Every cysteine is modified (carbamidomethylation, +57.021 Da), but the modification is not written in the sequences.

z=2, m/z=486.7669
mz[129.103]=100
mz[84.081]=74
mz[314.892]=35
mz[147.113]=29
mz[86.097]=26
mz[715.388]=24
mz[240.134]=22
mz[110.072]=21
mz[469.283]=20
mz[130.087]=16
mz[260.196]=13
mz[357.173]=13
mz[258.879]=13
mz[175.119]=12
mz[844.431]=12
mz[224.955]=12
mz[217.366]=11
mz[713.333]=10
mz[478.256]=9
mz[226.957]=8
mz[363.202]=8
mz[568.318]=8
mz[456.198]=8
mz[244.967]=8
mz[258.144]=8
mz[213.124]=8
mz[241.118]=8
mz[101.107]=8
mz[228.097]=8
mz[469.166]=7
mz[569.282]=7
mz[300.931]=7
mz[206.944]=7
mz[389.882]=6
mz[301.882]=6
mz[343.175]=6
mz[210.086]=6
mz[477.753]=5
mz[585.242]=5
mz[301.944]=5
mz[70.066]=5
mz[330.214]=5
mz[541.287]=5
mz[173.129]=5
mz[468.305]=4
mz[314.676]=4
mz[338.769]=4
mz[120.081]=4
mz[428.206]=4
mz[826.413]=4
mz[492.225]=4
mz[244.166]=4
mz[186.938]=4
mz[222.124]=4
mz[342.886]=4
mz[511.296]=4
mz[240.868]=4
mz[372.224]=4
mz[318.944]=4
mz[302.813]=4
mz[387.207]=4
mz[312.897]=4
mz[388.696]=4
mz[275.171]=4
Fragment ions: 147.113 is y1 +K; 260.196 is y2 +I; 511.296 is y5 +GGH; 568.318 is y6 +G; 715.388 is y7 +F; 844.431 is y8 +E; 258.144 is b2 +KE; 713.333 is b7; 357.173 is b7^2; 826.413 is b8 +I; 129.103 is y1-18; 130.087 is y1-17; 240.134 is b2-18; 241.118 is b2-17; 387.207 is b3-18; 101.107 is a1; 477.753 is precursor-18^2; 478.256 is precursor-17^2; 84.081 is imm. K-17; 86.097 is imm. L/I; 110.072 is imm. H; 120.081 is imm. F
Proposed peptide: KEFGGGHIK
Confidence in the match: secure, 99%
PTMs: none; Theoretical neutral mass: 971.5189 Da; Error: +0.4 ppm; Matched intensity: 59%; Bond coverage: 6 of 8; Measured neutral mass: 971.519 Da; Order not fixed by the main ion series: G5-H7

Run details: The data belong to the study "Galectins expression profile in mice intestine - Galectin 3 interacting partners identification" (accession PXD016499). The sample material stems from Mus musculus. Recorded for this sample: strain: C57BL/6; material: jejunum enterocytes. Digest: trypsin. Which fragmentation method? HCD.